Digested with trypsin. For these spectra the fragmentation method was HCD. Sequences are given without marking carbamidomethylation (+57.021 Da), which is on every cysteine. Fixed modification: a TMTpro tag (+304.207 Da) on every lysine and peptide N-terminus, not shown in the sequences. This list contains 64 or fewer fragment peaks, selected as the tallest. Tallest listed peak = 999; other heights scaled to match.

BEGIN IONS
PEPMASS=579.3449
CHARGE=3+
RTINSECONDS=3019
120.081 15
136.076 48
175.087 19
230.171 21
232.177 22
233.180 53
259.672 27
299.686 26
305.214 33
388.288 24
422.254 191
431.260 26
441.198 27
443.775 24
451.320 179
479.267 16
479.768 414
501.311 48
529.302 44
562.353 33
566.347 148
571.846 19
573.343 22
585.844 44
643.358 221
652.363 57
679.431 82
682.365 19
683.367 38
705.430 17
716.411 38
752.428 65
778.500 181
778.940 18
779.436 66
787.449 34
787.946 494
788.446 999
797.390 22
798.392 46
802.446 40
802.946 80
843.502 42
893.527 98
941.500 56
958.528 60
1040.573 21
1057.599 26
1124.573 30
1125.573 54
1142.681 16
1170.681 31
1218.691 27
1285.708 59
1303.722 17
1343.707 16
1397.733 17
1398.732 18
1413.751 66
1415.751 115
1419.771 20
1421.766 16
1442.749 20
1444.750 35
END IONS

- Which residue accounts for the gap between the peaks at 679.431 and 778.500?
  The residue mass of valine (V) is 99.068, which matches the gap of 99.069.

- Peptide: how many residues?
  Residues: 10.

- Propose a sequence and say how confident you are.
  1) GRPLDDVIDK	99%

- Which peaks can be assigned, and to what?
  {"b6^2+": 479.768, "b9^2+": 643.358, "b5^2+": 422.254, "y4": 778.500, "y1": 451.320, "y2": 566.347, "y5": 893.527, "y3": 679.431, "b6": 958.528, "b9": 1285.708, "b6-NH3": 941.500, "b2-NH3": 501.311, "b8^2+": 585.844, "b7^2+": 529.302, "b5": 843.502, "whole tag": 305.214, "b8": 1170.681, "y8": 1218.691, "b2^2+": 259.672, "int. PLDD": 441.198, "b3-NH3^2+": 299.686, "b7": 1057.599, "p-H2O^3+": 573.343, "b7-NH3": 1040.573, "a8": 1142.681}

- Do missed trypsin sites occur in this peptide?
  None were missed.

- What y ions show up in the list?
  y1, y2, y3, y4, y5 and y8.

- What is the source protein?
  Proteasome adapter and scaffold protein ECM29 (Ecpas, Q6PDI5), residues 1187 to 1196.